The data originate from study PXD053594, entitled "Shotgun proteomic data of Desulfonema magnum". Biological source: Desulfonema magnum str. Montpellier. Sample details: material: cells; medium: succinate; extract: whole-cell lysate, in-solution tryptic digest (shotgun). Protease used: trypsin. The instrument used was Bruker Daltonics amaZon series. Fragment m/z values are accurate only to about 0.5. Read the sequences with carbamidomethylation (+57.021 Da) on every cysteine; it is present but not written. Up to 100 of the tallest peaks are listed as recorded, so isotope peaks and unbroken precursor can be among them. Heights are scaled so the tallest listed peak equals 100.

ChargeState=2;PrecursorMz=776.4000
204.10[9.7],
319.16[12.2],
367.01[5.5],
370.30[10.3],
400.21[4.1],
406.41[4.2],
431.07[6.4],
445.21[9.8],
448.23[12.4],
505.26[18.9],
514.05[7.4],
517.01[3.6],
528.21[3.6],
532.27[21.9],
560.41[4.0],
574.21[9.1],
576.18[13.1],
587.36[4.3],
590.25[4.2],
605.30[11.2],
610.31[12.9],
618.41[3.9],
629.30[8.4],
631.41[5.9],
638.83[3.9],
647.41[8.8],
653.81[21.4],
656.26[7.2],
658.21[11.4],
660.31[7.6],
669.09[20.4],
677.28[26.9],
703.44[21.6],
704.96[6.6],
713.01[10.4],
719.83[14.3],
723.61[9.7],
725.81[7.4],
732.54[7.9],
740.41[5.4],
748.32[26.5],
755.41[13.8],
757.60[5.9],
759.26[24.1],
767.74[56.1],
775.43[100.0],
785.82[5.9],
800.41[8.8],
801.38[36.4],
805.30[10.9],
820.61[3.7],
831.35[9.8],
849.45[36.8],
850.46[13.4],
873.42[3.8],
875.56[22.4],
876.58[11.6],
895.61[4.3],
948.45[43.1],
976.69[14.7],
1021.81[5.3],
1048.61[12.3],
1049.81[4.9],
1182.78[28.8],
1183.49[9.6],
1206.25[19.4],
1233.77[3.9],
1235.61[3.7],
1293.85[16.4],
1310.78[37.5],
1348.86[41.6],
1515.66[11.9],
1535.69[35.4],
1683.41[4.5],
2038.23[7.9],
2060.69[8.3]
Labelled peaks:
| m/z | ion |
|---|---|
| 767.74 | prec-H2O 2+ |
| 948.45 | y10 |
| 1348.86 | b13 |
| 1310.78 | y13 |
| 849.45 | y9 |
| 1182.78 | y12 |
| 677.28 | y7 |
| 748.32 | y8 |
| 875.56 | b8 |
| 703.44 | b6 |
| 505.26 | y5 |
| 976.69 | b9 |
| 719.83 | y14 2+ |
| 850.46 | y9 isotope |
| 576.18 | y6 |
| 448.23 | y4 |
| 319.16 | y3 |
| 876.58 | b8 isotope |
| 370.30 | b3 |
| 831.35 | y9-H2O |
| 204.10 | y2 |
| 660.31 | y7-NH3 |
| 656.26 | y13 2+ |
| 587.36 | b5-NH3 |
| 1233.77 | b12 |
Peptide candidates:
1. IKQYAVTATAGEN(+0.98)GK | 99%
Modifications: deamidation on N13
Molecular formula: C67H110N18O24
Calculated monoisotopic mass: 1550.7940 Da
Precursor mass error: -5.5 ppm
Backbone bonds with an ion: 12 of 14
Protein match: Bacterial repeat domain-containing protein (dnm_093440, A0A975BXQ6)
Stretches of unproven order: Y4-A5, G14-K15